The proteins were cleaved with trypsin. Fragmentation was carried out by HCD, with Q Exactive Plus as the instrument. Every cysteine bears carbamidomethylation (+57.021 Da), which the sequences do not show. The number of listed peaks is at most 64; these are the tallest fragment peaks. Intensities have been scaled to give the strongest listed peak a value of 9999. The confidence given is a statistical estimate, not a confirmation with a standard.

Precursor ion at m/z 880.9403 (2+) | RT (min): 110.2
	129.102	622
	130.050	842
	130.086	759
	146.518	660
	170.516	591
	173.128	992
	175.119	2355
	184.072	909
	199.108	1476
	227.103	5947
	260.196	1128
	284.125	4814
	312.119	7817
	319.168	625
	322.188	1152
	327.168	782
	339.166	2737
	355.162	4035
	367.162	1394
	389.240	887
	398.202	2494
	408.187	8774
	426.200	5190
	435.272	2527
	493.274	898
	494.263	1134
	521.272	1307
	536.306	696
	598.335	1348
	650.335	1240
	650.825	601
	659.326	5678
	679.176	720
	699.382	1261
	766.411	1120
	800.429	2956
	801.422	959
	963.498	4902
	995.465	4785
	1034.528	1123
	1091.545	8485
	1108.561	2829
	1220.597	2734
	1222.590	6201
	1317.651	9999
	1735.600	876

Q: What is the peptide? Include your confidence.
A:
  (-17.03)-QLNSLNLDTENFEIK (99%)

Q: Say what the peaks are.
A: 129.102 y1-18, 130.086 y1-17, 260.196 y2, 339.166 b3, 389.240 y3, 398.202 a4, 408.187 b4-18, 426.200 b4, 521.272 b5-18, 536.306 y4, 766.411 b7, 995.465 y8, 1108.561 y9, 1222.590 y10, 1317.651 y11-18

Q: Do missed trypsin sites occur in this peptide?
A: No, none.

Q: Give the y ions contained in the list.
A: y2, y3, y4, y8, y9 and y10.

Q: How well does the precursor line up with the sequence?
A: The m/z calculates to 880.9387, so the error is +1.8 ppm.